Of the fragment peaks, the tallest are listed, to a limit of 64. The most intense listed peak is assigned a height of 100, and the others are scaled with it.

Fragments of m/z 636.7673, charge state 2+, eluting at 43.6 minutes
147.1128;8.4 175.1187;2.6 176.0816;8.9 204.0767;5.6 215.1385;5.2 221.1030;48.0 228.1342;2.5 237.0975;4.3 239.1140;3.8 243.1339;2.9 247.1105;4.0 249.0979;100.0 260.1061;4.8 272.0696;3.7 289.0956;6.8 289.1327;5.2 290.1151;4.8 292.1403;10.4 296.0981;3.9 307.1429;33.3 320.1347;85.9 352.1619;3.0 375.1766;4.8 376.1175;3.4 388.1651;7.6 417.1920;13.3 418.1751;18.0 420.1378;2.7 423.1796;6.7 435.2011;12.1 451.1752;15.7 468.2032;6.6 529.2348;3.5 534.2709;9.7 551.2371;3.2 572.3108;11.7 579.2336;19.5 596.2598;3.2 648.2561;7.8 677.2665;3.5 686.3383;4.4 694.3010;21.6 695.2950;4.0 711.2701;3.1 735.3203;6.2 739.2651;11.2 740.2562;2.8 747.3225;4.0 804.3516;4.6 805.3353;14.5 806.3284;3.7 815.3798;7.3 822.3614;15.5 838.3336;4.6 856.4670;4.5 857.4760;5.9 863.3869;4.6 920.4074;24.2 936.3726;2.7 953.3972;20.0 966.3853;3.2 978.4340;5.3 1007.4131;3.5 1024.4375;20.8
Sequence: [-17.0265]-QHAMQC[+57.0215]VQC[+57.0215]K (99%)
Modifications: cyclisation to pyroglutamate on the N-terminus, carbamidomethylation on C6 and carbamidomethylation on C9
Precursor mass error: -0.7 ppm
Matched intensity: 76%
Species: Homo sapiens
Peak identities: [(147.1128, "y1"), (307.1429, "y2"), (435.2011, "y3"), (534.2709, "y4"), (694.3010, "y5"), (822.3614, "y6"), (953.3972, "y7"), (1024.4375, "y8"), (249.0979, "b2"), (320.1347, "b3"), (451.1752, "b4"), (579.2336, "b5"), (739.2651, "b6"), (838.3336, "b7"), (966.3853, "b8"), (289.1327, "y2-18"), (417.1920, "y3-18"), (418.1751, "y3-17"), (805.3353, "y6-17"), (936.3726, "y7-17"), (1007.4131, "y8-17"), (221.1030, "a2"), (292.1403, "a3"), (423.1796, "a4"), (551.2371, "a5"), (711.2701, "a6"), (228.1342, "internal VQ"), (260.1061, "internal MQ"), (289.0956, "internal QC[+57.0215]"), (388.1651, "internal QC[+57.0215]V"), (420.1378, "internal MQC[+57.0215]"), (468.2032, "internal HAMQ")]

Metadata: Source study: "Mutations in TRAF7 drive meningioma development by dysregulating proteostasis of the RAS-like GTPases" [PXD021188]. Species of origin: Homo sapiens. Sample details: material: primary meningeal cells; extract: tryptic digest, total proteome. enzyme=trypsin. Data were collected on Q Exactive HF.